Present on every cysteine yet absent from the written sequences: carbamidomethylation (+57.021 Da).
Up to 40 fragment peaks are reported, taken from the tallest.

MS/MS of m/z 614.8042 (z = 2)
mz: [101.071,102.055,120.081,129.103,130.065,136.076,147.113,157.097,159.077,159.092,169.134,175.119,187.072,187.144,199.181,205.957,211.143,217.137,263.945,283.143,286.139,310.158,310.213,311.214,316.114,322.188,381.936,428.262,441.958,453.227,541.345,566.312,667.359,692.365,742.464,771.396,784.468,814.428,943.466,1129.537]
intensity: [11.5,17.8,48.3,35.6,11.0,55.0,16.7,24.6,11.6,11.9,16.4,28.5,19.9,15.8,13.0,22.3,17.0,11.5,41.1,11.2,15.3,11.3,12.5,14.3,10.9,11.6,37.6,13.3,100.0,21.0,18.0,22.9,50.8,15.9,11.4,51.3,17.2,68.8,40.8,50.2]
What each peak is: 175.119 [y1]; 322.188 [y2]; 453.227 [y3]; 566.312 [y4]; 667.359 [y5]; 814.428 [y6]; 943.466 [y7]; 1129.537 [y9]; 157.097 [b2]; 286.139 [b3]; 129.103 [a2]; 159.077 [internal GE-CO]; 187.072 [internal GE]; 316.114 [internal GEQ(deam)]; 102.055 [imm(E)]; 120.081 [imm(F)]
Proposed peptide: VGEQ(deam)FTLMFR, secure, 99%
Modifications: deamidation on Q4
Molecular formula: C56H85N13O16S
Error: -1.6 ppm
Backbone bonds with an ion: 9 of 9
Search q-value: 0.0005
Source protein: Tubulin beta chain (TB927.1.2330, Q4GYY6)
Taxon: Trypanosoma brucei
Precursor neutral mass: 1227.594 Da
Residues the ladder does not order: none

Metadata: The biological source of the sample is Trypanosoma brucei. Sample conditions: material: cells; time: bloodstream form. The digestion used trypsin. Acquisition instrument: Q Exactive. Charge deconvolution was applied to those fragments whose charge was readable.